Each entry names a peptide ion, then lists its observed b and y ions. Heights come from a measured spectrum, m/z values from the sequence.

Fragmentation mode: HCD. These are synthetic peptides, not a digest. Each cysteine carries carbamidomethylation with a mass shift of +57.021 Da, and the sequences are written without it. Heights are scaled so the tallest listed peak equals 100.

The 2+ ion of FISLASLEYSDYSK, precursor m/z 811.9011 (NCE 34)
147.113 100 y1
234.145 31 y2
261.160 83 b2
348.192 53 b3
397.208 54 y3
512.235 24 y4
599.267 49 y5
762.330 59 y6
891.373 39 y7
1004.457 28 y8
1091.489 70 y9
1162.526 58 y10
1275.610 20 y11
1362.642 66 y12

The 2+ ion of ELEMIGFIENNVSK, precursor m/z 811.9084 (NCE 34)
147.113 10 y1
234.145 16 y2
243.134 54 b2
333.213 6 y3
372.177 75 b3
447.256 12 y4
503.217 13 b4
561.299 19 y5
616.301 2 b5
673.323 8 b6
690.342 25 y6
803.426 27 y7
950.494 17 y8
1007.516 100 y9
1120.600 27 y10
1251.640 13 y11
1380.683 7 y12

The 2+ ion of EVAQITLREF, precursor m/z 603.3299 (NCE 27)
166.086 6 y1
229.118 22 b2
295.129 1 y2
300.155 5 b3
428.214 10 b4
451.230 16 y3
453.756 5 y7++
489.274 3 y8++
541.298 4 b5
564.314 19 y4
665.362 100 y5
778.446 81 y6
906.504 38 y7
911.531 5 b8
977.541 66 y8
1040.573 3 b9

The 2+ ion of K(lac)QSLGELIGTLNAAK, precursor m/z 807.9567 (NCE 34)
147.113 16 y1
218.150 100 y2
289.187 14 y3
329.182 94 b2
403.230 30 y4
416.214 60 b3
516.314 20 y5
529.298 4 b4
617.362 11 y6
674.383 83 y7
699.385 4 b13++
715.362 7 b6
787.467 38 y8
828.446 6 b7
900.551 36 y9
1029.594 18 y10
1086.615 76 y11
1199.699 21 y12
1286.731 97 y13
1397.763 8 b13

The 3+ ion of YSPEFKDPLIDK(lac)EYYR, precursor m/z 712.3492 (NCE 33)
175.119 30 y1
251.103 21 b2
338.182 13 y2
415.706 5 y5++
501.246 24 y3
529.761 5 y7++
586.303 2 y8++
630.288 35 y4
634.830 6 y9++
756.391 5 y11++
829.925 10 y12++
830.404 49 y5
867.388 5 b7
894.446 8 y13++
942.973 15 y14++
945.431 100 y6
964.441 2 b8
986.489 2 y15++
1058.515 47 y7
1077.525 7 b9
1171.599 6 y8
1190.609 2 b10
1268.652 70 y9
1383.679 24 y10
1511.774 4 y11
1658.842 3 y12

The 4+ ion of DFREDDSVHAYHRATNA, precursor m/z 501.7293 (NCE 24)
204.098 2 y2
263.103 2 b2
332.140 2 b5++
347.506 2 y9+++
389.654 3 b6++
409.539 7 y11+++
433.170 3 b7++
447.881 5 y12+++
452.225 1 y8++
486.224 4 y13+++
491.544 2 b12+++
520.755 19 y9++
532.284 2 y5
543.578 3 b13+++
548.246 1 b4
551.233 5 b9++
570.289 7 y10++
581.272 13 y15+++
586.752 2 b10++
600.940 20 b15+++
613.805 6 y11++
630.294 7 y16+++
638.954 100 b16+++
663.273 9 b5
668.284 1 b11++
671.318 3 y12++
778.300 5 b6
865.332 3 b7
964.401 2 b8

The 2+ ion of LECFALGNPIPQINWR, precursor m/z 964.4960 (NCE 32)
175.119 12 y1
243.134 13 b2
361.198 18 y2
403.165 9 b3
475.241 15 y3
621.270 11 b5
813.437 95 y6
1023.573 100 y8
1137.616 16 y9
1194.638 61 y10
1307.722 26 y11
1378.759 13 y12

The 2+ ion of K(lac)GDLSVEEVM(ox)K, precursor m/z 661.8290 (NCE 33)
147.113 13 y1
258.145 25 b2
294.148 29 y2
373.172 100 b3
393.217 14 y3
486.256 7 b4
522.259 9 y4
573.288 4 b5
651.302 15 y5
672.356 2 b6
750.370 12 y6
801.399 3 b7
837.402 31 y7
930.441 4 b8
950.486 11 y8
1029.510 2 b9
1065.513 9 y9
1122.535 20 y10